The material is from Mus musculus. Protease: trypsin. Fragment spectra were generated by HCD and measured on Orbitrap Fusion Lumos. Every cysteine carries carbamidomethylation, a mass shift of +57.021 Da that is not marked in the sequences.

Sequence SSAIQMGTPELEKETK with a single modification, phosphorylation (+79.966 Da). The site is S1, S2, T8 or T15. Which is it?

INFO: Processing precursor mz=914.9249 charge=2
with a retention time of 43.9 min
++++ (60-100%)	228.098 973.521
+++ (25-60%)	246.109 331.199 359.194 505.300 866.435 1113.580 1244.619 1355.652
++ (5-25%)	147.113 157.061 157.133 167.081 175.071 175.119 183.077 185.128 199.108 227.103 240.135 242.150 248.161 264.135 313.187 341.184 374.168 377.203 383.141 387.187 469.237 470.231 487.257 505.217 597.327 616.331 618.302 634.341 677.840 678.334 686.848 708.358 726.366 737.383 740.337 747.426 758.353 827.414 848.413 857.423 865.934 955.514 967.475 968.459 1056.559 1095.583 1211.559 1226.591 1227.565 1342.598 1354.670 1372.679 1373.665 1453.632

The ion evidence from b3+ at 246.109, y10+ at 1211.559 and y11+ at 1342.598 matches a modified T8 and not a modification on S2. b3+ at 246.109, y10+ at 1211.559 and y11+ at 1342.598 can be matched with the modification on T8, but not with it on S1. The evidence from y2+ at 248.161, y4+ at 505.300 and y8+ at 973.521 fits T8 and not T15. The modification resides on T8; written in full, SSAIQMGT(ph)PELEKETK.

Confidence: almost certain, 99%
Assignments: 147.11 [y1+], 157.06 [b2-H2O+], 157.13 [internal-AI-CO], 175.07 [b2+], 185.13 [internal-AI], 199.11 [internal-PE-CO], 227.10 [internal-PE], 228.10 [b3-H2O+], 242.15 [internal-IQ], 246.11 [b3+], 248.16 [y2+], 313.19 [internal-AIQ], 331.20 [a4+], 341.18 [b4-H2O+], 359.19 [b4+], 377.20 [y3+], 387.19 [internal-EKE], 469.24 [b5-H2O+], 487.26 [b5+], 505.30 [y4+], 597.33 [internal-PELEK], 616.33 [y5-H2O+], 634.34 [y5+], 677.84 [b13-H3PO4++], 686.85 [y12-H3PO4++], 726.37 [internal-PELEKE], 747.43 [y6+], 758.35 [b8-H3PO4+], 865.93 [precursor-H3PO4++], 866.44 [precursor-H3PO4++ isotope], 955.51 [y8-H2O+], 973.52 [y8+], 1056.56 [y9-H3PO4+], 1113.58 [y10-H3PO4+], 1211.56 [y10+], 1244.62 [y11-H3PO4+], 1342.60 [y11+], 1354.67 [b13-H3PO4+], 1372.68 [y12-H3PO4+], 1453.63 [y12-NH3+]